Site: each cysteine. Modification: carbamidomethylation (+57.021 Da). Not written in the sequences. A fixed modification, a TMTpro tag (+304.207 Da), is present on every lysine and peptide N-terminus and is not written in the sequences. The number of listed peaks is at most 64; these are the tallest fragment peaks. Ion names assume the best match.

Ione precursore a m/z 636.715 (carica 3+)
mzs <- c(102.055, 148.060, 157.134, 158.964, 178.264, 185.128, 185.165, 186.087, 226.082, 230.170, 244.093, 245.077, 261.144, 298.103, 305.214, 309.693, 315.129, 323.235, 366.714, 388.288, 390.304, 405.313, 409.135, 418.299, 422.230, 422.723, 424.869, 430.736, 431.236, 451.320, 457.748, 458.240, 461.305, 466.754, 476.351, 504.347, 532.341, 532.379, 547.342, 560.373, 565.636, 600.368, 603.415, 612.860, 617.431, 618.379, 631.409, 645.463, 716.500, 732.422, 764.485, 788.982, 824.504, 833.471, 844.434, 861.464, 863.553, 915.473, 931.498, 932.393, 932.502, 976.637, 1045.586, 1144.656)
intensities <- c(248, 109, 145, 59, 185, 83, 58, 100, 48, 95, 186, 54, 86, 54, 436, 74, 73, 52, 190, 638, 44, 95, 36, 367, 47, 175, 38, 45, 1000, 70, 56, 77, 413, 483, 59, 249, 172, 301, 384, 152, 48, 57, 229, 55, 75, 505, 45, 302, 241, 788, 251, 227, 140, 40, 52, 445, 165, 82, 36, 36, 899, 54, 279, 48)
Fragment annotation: 148.06: y1 +E | 261.14: y2 +L | 764.49: y4 +KA | 863.55: y5 +V | 976.64: y6 +L | 418.30: b1 +I | 547.34: b2 +E | 618.38: b3 +A | 732.42: b4 +N | 861.46: b5 +E | 932.50: b6 +A | 1045.59: b7 +L | 1144.66: b8 +V | 788.98: b9++ +K | 824.50: b10++ +A | 600.37: b3-H2O | 844.43: b5-NH3 | 915.47: b6-NH3 | 390.30: a1 | 833.47: a5 | 157.13: internal-AL-CO | 185.13: internal-AL | 186.09: internal-AN | 226.08: internal-NE-H2O | 244.09: internal-NE | 315.13: internal-EAN | 476.35: internal-KA-CO | 504.35: internal-KA | 532.38: internal-VK | 603.42: internal-VKA | 617.43: internal-KAL | 645.46: internal-LVK | 716.50: internal-ALVK | 102.06: immonium E | 305.21: tag ion
Candidate peptides:
1. IEANEALVKALE, probability 99%
Modified residues: only the fixed ones; Chemical formula: C73[13C]14H148N16[15N]4O26; Intensity explained: 63%; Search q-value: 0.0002; Protein: ATP synthase F(1) complex subunit delta, mitochondrial (Atp5f1d, Q9D3D9); Organism: Mus musculus; Order not shown by the fragments: none

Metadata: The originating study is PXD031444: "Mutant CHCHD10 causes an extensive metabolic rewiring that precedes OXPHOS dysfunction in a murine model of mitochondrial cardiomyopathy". Source organism: Mus musculus. The sample: material: heart. enzyme=trypsin. How were the spectra acquired? On Orbitrap Fusion Lumos, using HCD.